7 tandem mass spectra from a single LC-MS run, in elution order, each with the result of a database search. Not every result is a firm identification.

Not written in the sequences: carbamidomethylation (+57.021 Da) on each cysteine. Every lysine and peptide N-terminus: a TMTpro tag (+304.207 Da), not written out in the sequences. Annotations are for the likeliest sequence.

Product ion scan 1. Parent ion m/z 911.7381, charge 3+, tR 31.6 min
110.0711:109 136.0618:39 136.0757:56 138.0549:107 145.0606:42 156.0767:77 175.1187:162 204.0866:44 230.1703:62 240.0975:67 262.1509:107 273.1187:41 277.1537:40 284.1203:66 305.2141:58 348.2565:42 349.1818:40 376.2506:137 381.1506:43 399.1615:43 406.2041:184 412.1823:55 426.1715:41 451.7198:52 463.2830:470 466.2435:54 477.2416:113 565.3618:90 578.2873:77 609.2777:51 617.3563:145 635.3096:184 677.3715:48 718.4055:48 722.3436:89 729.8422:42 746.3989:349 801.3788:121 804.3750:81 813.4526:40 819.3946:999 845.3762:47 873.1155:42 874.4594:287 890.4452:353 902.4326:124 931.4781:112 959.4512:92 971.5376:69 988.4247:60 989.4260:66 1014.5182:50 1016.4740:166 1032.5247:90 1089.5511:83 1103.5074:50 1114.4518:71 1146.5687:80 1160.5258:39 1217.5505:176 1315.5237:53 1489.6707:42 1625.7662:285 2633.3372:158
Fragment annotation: 175.1187 (y1 +R), 262.1509 (y2 +S), 349.1818 (y3 +S), 406.2041 (y4 +G), 477.2416 (y5 +A), 578.2873 (y6 +T), 635.3096 (y7 +G), 722.3436 (y8 +S), 819.3946 (y9 +P), 1114.4518 (y12 +GGT[+79.9663]), 1315.5237 (y15 +GGS), 376.2506 (b1 +A), 463.2830 (b2 +S), 617.3563 (b4 +PG), 746.3989 (b5 +E), 874.4594 (b6 +Q), 931.4781 (b7 +G), 1032.5247 (b8 +T), 1089.5511 (b9 +G), 1146.5687 (b10 +G), 801.3788 (y9-H2O), 902.4326 (y10-H3PO4), 451.7198 (y10-H3PO4++), 959.4512 (y11-H3PO4), 1016.4740 (y12-H3PO4), 1103.5074 (y13-H3PO4), 1160.5258 (y14-H3PO4), 1217.5505 (y15-H3PO4), 609.2777 (y15-H3PO4++), 1489.6707 (y18-H3PO4), 1014.5182 (b8-H2O), 348.2565 (a1), 718.4055 (a5), 145.0606 (GS internal), 273.1187 (SGQ internal), 412.1823 (PGEQ internal), 305.2141 (tag ion)
Interpretation: ASPGEQGTGGSGQGGSGGT[+79.9663]PSGTAGSSR [near certain, 99%]
Modified residues: phosphorylation on T19; Calculated mass: 2732.1960 Da; Matched intensity: 70%; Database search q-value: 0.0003

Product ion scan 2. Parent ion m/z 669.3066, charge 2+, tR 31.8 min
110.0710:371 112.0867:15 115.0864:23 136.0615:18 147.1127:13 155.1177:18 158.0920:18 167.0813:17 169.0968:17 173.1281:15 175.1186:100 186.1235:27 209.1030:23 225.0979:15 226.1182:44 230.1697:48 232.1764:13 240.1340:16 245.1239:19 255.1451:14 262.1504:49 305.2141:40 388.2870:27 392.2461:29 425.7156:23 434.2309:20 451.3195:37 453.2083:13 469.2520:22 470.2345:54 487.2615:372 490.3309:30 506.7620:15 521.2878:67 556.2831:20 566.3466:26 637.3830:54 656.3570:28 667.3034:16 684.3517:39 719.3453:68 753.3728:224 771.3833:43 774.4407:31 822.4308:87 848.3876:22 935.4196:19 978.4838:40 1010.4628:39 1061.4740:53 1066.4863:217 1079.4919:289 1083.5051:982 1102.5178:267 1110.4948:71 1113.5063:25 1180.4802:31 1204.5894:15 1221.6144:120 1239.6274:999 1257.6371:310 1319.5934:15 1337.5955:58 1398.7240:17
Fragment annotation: 175.1186 (y1 +R), 262.1504 (y2 +S), 487.2615 (y4 +PQ), 392.2461 (b1 +S), 521.2878 (b2 +E), 684.3517 (b3 +Y), 158.0920 (y1-NH3), 245.1239 (y2-NH3), 469.2520 (y4-H2O), 470.2345 (y4-NH3), 556.2831 (y5-H3PO4), 719.3453 (y6-H3PO4), 848.3876 (y7-H3PO4), 753.3728 (b4-H3PO4), 978.4838 (b6-H3PO4), 656.3570 (a3), 1337.5955 (precursor), 112.0867 (imm(R-NH3)), 305.2141 (tag ion)
Interpretation: SEYS[+79.9663]PQSR [near certain, 99%]
Modified residues: phosphorylation on S4; Calculated mass: 1336.5985 Da; Matched intensity: 22%; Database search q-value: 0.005

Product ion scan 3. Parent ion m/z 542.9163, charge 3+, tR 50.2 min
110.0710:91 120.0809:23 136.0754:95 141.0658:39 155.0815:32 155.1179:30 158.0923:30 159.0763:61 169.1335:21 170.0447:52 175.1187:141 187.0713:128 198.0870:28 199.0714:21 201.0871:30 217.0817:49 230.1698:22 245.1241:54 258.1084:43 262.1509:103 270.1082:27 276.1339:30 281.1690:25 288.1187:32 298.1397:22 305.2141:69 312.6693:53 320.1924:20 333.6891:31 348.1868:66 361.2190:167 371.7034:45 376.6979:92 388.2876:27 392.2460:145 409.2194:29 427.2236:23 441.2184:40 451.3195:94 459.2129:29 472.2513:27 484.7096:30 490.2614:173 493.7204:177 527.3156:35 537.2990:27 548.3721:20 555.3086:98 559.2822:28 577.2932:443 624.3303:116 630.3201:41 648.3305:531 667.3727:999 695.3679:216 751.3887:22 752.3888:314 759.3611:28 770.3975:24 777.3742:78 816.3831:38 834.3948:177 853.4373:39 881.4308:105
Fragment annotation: 175.1187 (y1 +R), 262.1509 (y2 +S), 361.2190 (y3 +V), 490.2614 (y4 +E), 577.2932 (y5 +S), 648.3305 (y6 +A), 777.3742 (y7 +E), 834.3948 (y8 +G), 392.2460 (b1 +S), 555.3086 (b2 +Y), 158.0923 (y1-NH3), 245.1241 (y2-NH3), 472.2513 (y4-H2O), 559.2822 (y5-H2O), 630.3201 (y6-H2O), 759.3611 (y7-H2O), 816.3831 (y8-H2O), 537.2990 (b2-H2O), 624.3303 (b3-H3PO4), 695.3679 (b4-H3PO4), 752.3888 (b5-H3PO4), 881.4308 (b6-H3PO4), 527.3156 (a2), 141.0658 (AS-H2O internal), 159.0763 (AS internal), 187.0713 (GE internal), 199.0714 (SE-H2O internal), 201.0871 (EA internal), 217.0817 (SE internal), 258.1084 (AGE internal), 270.1082 (EAS-H2O internal), 288.1187 (EAS internal), 136.0754 (imm(Y)), 305.2141 (tag ion)
Interpretation: SYS[+79.9663]AGEASEVSR [near certain, 99%]
Modified residues: phosphorylation on S3; Calculated mass: 1625.7259 Da; Matched intensity: 62%; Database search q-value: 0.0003

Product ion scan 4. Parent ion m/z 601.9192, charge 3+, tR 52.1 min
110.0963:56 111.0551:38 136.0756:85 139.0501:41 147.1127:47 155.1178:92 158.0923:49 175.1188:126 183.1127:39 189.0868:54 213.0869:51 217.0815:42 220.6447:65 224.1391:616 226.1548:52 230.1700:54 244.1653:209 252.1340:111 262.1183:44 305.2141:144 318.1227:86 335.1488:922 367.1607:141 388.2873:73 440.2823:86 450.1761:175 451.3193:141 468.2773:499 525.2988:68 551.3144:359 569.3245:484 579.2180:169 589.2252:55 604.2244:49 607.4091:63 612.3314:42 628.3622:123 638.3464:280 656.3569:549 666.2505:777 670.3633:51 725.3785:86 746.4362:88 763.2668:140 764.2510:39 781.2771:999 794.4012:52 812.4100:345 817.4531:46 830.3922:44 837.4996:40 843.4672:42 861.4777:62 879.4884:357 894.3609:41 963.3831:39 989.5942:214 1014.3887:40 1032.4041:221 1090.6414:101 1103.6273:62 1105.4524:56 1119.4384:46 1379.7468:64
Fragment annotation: 175.1188 (y1 +R), 335.1488 (y2 +C), 450.1761 (y3 +D), 579.2180 (y4 +E), 666.2505 (y5 +S), 781.2771 (y6 +D), 894.3609 (y7 +L), 468.2773 (b1 +Y), 569.3245 (b2 +T), 656.3569 (b3 +S), 158.0923 (y1-NH3), 318.1227 (y2-NH3), 217.0815 (y3-NH3++), 763.2668 (y6-H2O), 764.2510 (y6-NH3), 963.3831 (y8-H3PO4), 551.3144 (b2-H2O), 638.3464 (b3-H2O), 725.3785 (b4-H2O), 812.4100 (b5-H3PO4), 440.2823 (a1), 628.3622 (a3), 189.0868 (TS internal), 136.0756 (imm(Y)), 305.2141 (tag ion)
Interpretation: YTSSS[+79.9663]LDSEDCR [toss-up, 60%]; YTSS[+79.9663]SLDSEDCR [toss-up, 40%]
The doubt is over which residue is modified.

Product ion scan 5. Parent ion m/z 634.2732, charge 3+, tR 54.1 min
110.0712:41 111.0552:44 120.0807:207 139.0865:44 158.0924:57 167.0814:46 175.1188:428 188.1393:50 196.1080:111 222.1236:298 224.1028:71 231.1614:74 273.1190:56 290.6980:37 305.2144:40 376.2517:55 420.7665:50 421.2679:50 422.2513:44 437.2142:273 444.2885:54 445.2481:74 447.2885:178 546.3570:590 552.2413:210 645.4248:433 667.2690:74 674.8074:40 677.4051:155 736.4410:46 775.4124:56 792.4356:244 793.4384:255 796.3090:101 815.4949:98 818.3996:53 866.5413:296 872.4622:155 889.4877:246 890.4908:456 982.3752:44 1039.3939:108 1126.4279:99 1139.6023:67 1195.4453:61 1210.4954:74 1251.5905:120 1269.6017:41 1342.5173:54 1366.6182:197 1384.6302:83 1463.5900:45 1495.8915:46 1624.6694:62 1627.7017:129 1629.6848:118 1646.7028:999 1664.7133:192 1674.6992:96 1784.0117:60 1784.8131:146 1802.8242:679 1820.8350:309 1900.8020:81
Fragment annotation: 175.1188 (y1 +R), 437.2142 (y3 +FD), 552.2413 (y4 +D), 667.2690 (y5 +D), 796.3090 (y6 +E), 982.3752 (y8 +GE), 1039.3939 (y9 +G), 1126.4279 (y10 +S), 231.1614 (b1++ +R), 158.0924 (y1-NH3), 273.1190 (y2-NH3), 1195.4453 (y11-H3PO4), 1342.5173 (y12-H3PO4), 677.4051 (b3-H3PO4), 1251.5905 (b9-H3PO4), 1366.6182 (b10-H3PO4), 1900.8020 (precursor), 120.0807 (imm(F)), 305.2144 (tag ion)
Interpretation: RFS[+79.9663]SGGEEDDFDR [very likely, 90%]; RFSS[+79.9663]GGEEDDFDR [long shot, 10%]
The doubt is over which residue is modified.
Modified residues: phosphorylation on S3; Calculated mass: 1899.7961 Da; Matched intensity: 25%; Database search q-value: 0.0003

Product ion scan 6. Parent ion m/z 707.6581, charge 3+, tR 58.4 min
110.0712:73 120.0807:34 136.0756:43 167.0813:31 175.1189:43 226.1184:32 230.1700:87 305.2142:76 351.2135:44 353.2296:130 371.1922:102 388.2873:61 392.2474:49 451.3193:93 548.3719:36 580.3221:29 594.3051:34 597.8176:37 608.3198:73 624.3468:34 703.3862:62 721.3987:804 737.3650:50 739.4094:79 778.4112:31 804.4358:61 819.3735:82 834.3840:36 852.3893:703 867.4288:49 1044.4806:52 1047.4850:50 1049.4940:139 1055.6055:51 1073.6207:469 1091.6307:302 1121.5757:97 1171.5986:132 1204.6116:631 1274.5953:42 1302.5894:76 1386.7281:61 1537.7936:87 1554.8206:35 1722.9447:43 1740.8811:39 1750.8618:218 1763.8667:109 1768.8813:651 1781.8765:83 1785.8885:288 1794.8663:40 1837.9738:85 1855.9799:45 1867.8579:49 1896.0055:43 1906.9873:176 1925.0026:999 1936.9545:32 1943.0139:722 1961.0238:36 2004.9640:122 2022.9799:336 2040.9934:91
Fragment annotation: 819.3735 (y7), 392.2474 (b1 +S), 608.3198 (b3 +SE), 737.3650 (b4 +E), 852.3893 (b5 +D), 1121.5757 (b7 +LR), 1302.5894 (b8 +T[+79.9663]), 371.1922 (y4-H3PO4), 624.3468 (y6-H3PO4), 721.3987 (y7-H3PO4), 1171.5986 (y10-H3PO4), 834.3840 (b5-H2O), 1204.6116 (b8-H3PO4), 1554.8206 (b11-H3PO4), 580.3221 (a3), 1274.5953 (a8), 351.2135 (PPR internal), 353.2296 (RPV internal), 305.2142 (tag ion)
Interpretation: SSEEDLRT[+79.9663]PPRPVS[+79.9663]S [very likely, 90%]; SSEEDLRT[+79.9663]PPRPVSS[+79.9663] [long shot, 5%]
The doubt is over which residue is modified.
Modified residues: phosphorylation on T8 and phosphorylation on S14; Calculated mass: 2119.9513 Da; Matched intensity: 34%; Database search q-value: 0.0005

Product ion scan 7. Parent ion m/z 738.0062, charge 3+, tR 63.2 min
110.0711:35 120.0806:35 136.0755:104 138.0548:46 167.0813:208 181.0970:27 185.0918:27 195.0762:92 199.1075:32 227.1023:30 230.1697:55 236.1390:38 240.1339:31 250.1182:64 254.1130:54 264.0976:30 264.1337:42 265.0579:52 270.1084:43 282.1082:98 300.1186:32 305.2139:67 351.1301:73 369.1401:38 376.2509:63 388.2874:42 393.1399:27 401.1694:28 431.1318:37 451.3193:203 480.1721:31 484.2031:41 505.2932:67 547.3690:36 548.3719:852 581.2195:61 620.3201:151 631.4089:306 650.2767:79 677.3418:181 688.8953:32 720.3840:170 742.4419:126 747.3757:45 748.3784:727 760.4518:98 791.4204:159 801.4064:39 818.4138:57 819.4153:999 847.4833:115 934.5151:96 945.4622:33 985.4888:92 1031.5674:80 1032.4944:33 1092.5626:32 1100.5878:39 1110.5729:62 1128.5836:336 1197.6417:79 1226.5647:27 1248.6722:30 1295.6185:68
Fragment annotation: 451.3193 (y1 +K), 548.3719 (y2 +P), 945.4622 (y5 +SET[+79.9663]), 1032.4944 (y6 +S), 376.2509 (b1 +A), 505.2932 (b2 +E), 620.3201 (b3 +D), 677.3418 (b4 +G), 748.3784 (b5 +A), 819.4153 (b6 +A), 631.4089 (y3-H3PO4), 760.4518 (y4-H3PO4), 847.4833 (y5-H3PO4), 934.5151 (y6-H3PO4), 1031.5674 (y7-H3PO4), 1295.6185 (y9-H3PO4), 801.4064 (b6-H2O), 985.4888 (b8-H3PO4), 720.3840 (a5), 791.4204 (a6), 167.0813 (PS-H2O internal), 185.0918 (PS internal), 240.1339 (AAP internal), 265.0579 (PS[+79.9663] internal), 401.1694 (PSSE internal), 305.2139 (tag ion)
Interpretation: AEDGAAPS[+79.9663]PSSET[+79.9663]PK [near certain, 98%]
Modified residues: phosphorylation on S8 and phosphorylation on T13; Calculated mass: 2210.9995 Da; Matched intensity: 69%; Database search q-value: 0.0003

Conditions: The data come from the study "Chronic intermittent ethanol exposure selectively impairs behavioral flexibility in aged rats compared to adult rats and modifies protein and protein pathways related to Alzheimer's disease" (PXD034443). Sample: Rattus norvegicus. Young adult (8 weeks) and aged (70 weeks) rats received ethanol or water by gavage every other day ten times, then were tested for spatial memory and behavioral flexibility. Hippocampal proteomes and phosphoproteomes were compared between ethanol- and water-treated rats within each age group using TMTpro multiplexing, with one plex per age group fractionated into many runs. Sample conditions: material: hippocampus; time: young adult (8 weeks old at start); extract: phosphopeptide enrichment; tmt mix: ethanol gavage and water gavage rats; fraction: 3. Digested with trypsin. The data come from Q Exactive HF.